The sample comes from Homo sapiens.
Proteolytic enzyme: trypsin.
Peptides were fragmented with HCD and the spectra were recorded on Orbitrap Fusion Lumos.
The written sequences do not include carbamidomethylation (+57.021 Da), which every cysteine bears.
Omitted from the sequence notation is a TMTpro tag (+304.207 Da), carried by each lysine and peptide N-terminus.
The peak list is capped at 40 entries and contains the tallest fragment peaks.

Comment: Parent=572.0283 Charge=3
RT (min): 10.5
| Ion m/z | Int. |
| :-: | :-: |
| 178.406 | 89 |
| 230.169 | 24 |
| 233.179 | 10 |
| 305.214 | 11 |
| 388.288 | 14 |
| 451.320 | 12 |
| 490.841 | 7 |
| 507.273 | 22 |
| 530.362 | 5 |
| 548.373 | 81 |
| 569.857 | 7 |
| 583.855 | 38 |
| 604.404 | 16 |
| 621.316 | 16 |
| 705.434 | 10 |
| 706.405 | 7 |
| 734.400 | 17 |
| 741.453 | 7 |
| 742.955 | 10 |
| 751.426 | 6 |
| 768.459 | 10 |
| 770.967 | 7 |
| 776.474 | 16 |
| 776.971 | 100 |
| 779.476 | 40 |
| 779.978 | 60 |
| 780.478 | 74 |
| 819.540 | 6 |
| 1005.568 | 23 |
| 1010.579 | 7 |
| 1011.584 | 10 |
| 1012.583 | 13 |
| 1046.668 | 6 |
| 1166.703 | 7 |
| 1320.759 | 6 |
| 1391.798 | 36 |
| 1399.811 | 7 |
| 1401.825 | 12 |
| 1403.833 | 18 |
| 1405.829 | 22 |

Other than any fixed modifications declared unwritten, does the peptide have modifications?
No reportable modification.

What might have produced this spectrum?
SDNIKPK
Confidence: confident, 99%

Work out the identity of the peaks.
305.214: cleaved tag | 451.320: y1 | 490.841: y3^2 | 507.273: b2 | 530.362: y2-18 | 548.373: y2 | 583.855: b5^2 | 604.404: y5^2 | 621.316: b3 | 706.405: a4 | 734.400: b4 | 1166.703: b5

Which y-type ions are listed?
y1, y2, y3 and y5.